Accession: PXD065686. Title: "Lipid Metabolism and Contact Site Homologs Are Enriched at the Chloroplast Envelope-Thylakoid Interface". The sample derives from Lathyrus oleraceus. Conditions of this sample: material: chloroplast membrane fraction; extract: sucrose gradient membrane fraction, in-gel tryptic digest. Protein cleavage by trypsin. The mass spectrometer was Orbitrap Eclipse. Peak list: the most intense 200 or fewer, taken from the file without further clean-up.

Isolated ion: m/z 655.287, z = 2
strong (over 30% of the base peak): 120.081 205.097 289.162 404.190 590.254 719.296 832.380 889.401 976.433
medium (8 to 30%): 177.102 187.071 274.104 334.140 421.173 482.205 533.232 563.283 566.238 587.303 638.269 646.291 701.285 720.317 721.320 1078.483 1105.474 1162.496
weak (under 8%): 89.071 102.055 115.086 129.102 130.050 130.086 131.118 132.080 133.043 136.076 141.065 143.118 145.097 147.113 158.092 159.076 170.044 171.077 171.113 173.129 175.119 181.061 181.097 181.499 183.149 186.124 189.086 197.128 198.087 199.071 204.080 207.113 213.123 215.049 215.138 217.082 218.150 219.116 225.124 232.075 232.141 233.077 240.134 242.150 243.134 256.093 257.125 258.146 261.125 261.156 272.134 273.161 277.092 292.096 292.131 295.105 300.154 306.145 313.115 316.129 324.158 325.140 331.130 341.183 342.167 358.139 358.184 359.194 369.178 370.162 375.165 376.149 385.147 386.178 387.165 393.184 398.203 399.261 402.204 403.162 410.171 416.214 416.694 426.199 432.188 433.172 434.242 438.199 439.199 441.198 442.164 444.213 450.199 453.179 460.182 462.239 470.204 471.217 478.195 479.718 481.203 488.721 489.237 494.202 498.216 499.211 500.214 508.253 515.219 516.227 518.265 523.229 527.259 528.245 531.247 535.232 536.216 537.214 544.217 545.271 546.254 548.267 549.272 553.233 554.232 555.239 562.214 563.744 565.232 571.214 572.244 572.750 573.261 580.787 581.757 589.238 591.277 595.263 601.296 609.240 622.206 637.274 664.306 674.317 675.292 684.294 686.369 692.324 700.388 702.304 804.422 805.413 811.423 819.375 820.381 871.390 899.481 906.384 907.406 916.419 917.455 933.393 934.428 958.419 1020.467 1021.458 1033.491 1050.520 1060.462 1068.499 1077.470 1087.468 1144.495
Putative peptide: FGESGLEGEN(+0.98)GGR (confidence 0.99)
PTMs: deamidation on N10
Formula: C53H80N16O23
Explained intensity: 71%
Bond coverage: 12 of 12
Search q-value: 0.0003
Residues whose order the peaks leave open: none
Ions assigned:
* 102.055 = imm. E
* 120.081 = imm. F
* 143.118 = internal-GL-28
* 158.092 = y1-17
* 159.076 = internal-GE-28
* 171.113 = internal-GL
* 175.119 = y1
* 177.102 = a2
* 187.071 = internal-GE
* 189.086 = internal-ES-28
* 199.071 = internal-ES-18
* 205.097 = b2
* 215.138 = internal-LE-28
* 217.082 = internal-ES
* 225.124 = internal-LE-18
* 232.141 = y2
* 240.134 = internal-SGL-18
* 243.134 = internal-LE
* 256.093 = internal-GES-18
* 258.146 = internal-SGL
* 272.134 = y3-17
* 274.104 = internal-GES
* 289.162 = y3
* 300.154 = internal-GLE
* 306.145 = a3
* 316.129 = b3-18
* 334.140 = b3
* 386.178 = y4-18
* 387.165 = y4-17
* 403.162 = b4-18
* 404.190 = y4
* 416.694 = y8^2
* 421.173 = b4
* 450.199 = a5
* 460.182 = b5-18
* 478.195 = b5
* 479.718 = y10-18^2
* 488.721 = y10^2
* 515.219 = y5-18
* 533.232 = y5
* 563.283 = a6
* 572.244 = y6-18
* 572.750 = y12-18^2
* 581.757 = y12^2
* 590.254 = y6
* 591.277 = b6
* 692.324 = a7
* 701.285 = y7-18
* 702.304 = b7-18
* 719.296 = y7
* 720.317 = b7
* 721.320 = b7 13C
* 832.380 = y8
* 871.390 = y9-18
* 889.401 = y9
* 906.384 = b9
* 958.419 = y10-18
* 976.433 = y10
* 1087.468 = y11-18
* 1105.474 = y11
* 1144.495 = y12-18
* 1162.496 = y12